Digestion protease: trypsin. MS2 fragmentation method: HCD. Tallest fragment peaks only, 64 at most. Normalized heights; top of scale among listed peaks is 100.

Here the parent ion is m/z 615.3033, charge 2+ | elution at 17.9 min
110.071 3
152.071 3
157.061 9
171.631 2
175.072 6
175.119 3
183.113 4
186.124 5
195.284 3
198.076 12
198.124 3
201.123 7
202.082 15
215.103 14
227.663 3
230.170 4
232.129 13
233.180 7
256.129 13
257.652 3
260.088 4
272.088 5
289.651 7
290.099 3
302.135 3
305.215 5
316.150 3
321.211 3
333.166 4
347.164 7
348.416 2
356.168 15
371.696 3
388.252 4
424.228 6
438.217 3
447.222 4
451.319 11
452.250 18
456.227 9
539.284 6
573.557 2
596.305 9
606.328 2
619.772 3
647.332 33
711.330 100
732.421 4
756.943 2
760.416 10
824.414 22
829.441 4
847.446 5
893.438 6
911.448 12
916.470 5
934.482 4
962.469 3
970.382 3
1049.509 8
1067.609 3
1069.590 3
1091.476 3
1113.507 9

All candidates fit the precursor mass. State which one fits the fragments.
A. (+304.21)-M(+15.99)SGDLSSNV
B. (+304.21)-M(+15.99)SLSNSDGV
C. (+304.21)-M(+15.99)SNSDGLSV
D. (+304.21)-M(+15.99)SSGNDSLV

A, namely (+304.21)-M(+15.99)SGDLSSNV. Matching the b and y ions to the spectrum gives 7 for A, 2 for B, 2 for C and 2 for D.

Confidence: confident
Peak identities: y2 +NV 232.13 | b1 +(+304.21)-M(+15.99) 452.25 | b2 +S 539.28 | b3 +G 596.31 | b4 +D 711.33 | b5 +L 824.41 | b6 +S 911.45 | y2-NH3 215.10 | y3-NH3 302.14 | b4-CH4SO 647.33 | b5-CH4SO 760.42 | b6-CH4SO 847.45 | b6-H2O 893.44 | b7-CH4SO 934.48 | int(SGD) 260.09 | int(DLS) 316.15 | whole tag 305.22